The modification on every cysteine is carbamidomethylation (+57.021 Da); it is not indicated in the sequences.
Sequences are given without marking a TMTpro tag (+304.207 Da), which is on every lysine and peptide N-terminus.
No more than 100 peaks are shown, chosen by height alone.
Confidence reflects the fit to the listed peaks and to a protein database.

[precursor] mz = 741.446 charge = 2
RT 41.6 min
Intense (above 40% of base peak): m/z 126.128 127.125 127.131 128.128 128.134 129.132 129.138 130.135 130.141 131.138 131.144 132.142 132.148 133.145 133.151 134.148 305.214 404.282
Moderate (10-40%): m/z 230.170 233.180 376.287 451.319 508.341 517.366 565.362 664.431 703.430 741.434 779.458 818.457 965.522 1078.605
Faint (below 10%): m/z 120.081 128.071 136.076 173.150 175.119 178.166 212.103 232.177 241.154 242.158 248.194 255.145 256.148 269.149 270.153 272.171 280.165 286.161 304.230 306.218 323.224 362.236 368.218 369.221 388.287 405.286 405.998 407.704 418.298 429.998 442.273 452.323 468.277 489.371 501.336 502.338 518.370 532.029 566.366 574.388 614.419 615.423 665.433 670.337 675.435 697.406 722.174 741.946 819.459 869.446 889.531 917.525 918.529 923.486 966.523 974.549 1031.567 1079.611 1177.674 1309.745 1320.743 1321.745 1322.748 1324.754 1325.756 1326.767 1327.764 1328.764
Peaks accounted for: 451.319 y1, 508.341 y2, 565.362 y3, 664.431 y4, 779.458 y5, 965.522 y7, 1078.605 y8, 404.282 b1, 517.366 b2, 574.388 b3, 703.430 b4, 818.457 b5, 917.525 b6, 974.549 b7, 1031.567 b8, 376.287 a1, 489.371 a2, 675.435 a4, 889.531 a6, 305.214 whole tag, 126.128 reporter ion, 127.125 reporter ion, 127.131 reporter ion, 128.128 reporter ion, 128.134 reporter ion, 129.132 reporter ion, 129.138 reporter ion, 130.135 reporter ion, 130.141 reporter ion, 131.138 reporter ion, 131.144 reporter ion, 132.142 reporter ion, 132.148 reporter ion, 133.145 reporter ion, 133.151 reporter ion, 134.148 reporter ion, 306.218 whole tag+i, 405.286 b1+i, 452.323 y1+i, 518.370 b2+i, 566.366 y3+i, 665.433 y4+i, 819.459 b5+i, 918.529 b6+i, 966.523 y7+i, 1079.611 y8+i
Leading candidate: VLGEDVGGK
Match confidence: 0.99
PTMs: only the fixed ones | Calculated mass: 1480.8746 Da | Explained intensity: 84% | Backbone bonds with an ion: 8 of 8 | Observed mass: 1480.877 Da | Order taken from the database: none

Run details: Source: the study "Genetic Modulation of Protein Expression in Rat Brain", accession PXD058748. Organism of origin: Rattus norvegicus. The protein sample was treated with trypsin for digestion. The measurements used Orbitrap Fusion as the mass spectrometer and HCD for fragmentation.